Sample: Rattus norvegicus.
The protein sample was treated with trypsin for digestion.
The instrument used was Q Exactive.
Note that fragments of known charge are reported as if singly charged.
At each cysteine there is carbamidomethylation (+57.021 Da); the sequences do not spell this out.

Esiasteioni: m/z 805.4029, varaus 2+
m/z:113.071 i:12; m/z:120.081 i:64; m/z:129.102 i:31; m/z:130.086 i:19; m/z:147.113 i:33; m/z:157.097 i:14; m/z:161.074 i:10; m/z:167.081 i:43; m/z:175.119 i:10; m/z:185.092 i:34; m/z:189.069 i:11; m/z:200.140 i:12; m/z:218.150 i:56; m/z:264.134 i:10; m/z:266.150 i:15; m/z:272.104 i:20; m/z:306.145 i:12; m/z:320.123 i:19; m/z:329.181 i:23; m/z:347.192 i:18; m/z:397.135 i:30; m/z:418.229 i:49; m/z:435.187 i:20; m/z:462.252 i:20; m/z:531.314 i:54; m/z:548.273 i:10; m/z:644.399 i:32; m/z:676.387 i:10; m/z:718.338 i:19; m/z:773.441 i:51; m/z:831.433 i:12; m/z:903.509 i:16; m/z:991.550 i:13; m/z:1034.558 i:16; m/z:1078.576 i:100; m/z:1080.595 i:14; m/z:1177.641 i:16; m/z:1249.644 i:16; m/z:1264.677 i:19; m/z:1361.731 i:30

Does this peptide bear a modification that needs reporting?
Modifications to report: none.

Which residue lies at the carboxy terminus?
Lysine, K.

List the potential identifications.
GMTASQMVQTLSLDK, secure

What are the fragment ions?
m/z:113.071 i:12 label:?; m/z:120.081 i:64 label:?; m/z:129.102 i:31 label:y1-H2O; m/z:130.086 i:19 label:y1-NH3; m/z:147.113 i:33 label:y1; m/z:157.097 i:14 label:?; m/z:161.074 i:10 label:a2; m/z:167.081 i:43 label:?; m/z:175.119 i:10 label:?; m/z:185.092 i:34 label:?; m/z:189.069 i:11 label:b2; m/z:200.140 i:12 label:?; m/z:218.150 i:56 label:?; m/z:264.134 i:10 label:?; m/z:266.150 i:15 label:?; m/z:272.104 i:20 label:b3-H2O; m/z:306.145 i:12 label:?; m/z:320.123 i:19 label:?; m/z:329.181 i:23 label:?; m/z:347.192 i:18 label:?; m/z:397.135 i:30 label:?; m/z:418.229 i:49 label:?; m/z:435.187 i:20 label:?; m/z:462.252 i:20 label:y4; m/z:531.314 i:54 label:?; m/z:548.273 i:10 label:?; m/z:644.399 i:32 label:?; m/z:676.387 i:10 label:y6; m/z:718.338 i:19 label:?; m/z:773.441 i:51 label:?; m/z:831.433 i:12 label:?; m/z:903.509 i:16 label:y8; m/z:991.550 i:13 label:?; m/z:1034.558 i:16 label:y9; m/z:1078.576 i:100 label:?; m/z:1080.595 i:14 label:?; m/z:1177.641 i:16 label:?; m/z:1249.644 i:16 label:y11; m/z:1264.677 i:19 label:?; m/z:1361.731 i:30 label:?

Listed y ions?
y1, y4, y6, y8, y9 and y11.

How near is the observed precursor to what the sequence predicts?
The calculated value is m/z 805.3998, and the resulting error is +3.8 ppm.